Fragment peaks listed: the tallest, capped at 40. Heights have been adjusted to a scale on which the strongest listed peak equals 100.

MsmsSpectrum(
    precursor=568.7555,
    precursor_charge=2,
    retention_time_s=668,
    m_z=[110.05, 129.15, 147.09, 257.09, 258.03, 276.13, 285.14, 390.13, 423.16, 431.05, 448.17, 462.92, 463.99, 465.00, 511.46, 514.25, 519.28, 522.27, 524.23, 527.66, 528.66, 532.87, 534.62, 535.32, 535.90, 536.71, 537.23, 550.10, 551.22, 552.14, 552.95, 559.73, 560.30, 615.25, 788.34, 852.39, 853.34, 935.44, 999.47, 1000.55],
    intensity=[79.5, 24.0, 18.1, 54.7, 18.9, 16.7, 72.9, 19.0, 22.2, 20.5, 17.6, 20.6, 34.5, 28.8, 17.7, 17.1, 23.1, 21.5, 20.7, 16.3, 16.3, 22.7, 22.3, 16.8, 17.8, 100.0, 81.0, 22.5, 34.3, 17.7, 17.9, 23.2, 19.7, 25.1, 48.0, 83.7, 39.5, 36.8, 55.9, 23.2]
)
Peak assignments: [(147.09, "y1+ +K"), (276.13, "y2+ +E"), (423.16, "y3+ +M(ox)"), (522.27, "y4+ +V"), (852.39, "y7+ +SQD"), (999.47, "y8+ +F"), (285.14, "b2+ +HF"), (615.25, "b5+ +SQD"), (129.15, "y1-H2O+"), (257.09, "a2+"), (559.73, "p-H2O++"), (853.34, "y7+ isotope"), (1000.55, "y8+ isotope")]
Ranking:
* HFSQDVM(ox)EK (prob. 99%)
Chemical formula: C48H73N13O17S
Calculated mass: 1135.4968 Da
Explained intensity: 37%
Bond coverage: 6 of 8
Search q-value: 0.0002
Protein match: Probable ATP-dependent RNA helicase DDX60 (DDX60, Q8IY21)
Position in protein: 1474-1482
Taxon: Homo sapiens
Precursor neutral mass: 1135.496 Da
Order not fixed by the main ion series: S3-D5

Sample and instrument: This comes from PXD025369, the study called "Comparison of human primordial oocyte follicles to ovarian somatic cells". Taxon: Homo sapiens. The sample: clinical group: ovarian surgery patients. Protease: trypsin. How were the spectra acquired? On Orbitrap Eclipse, using HCD. The fragment scans are low resolution (about ±0.5 m/z).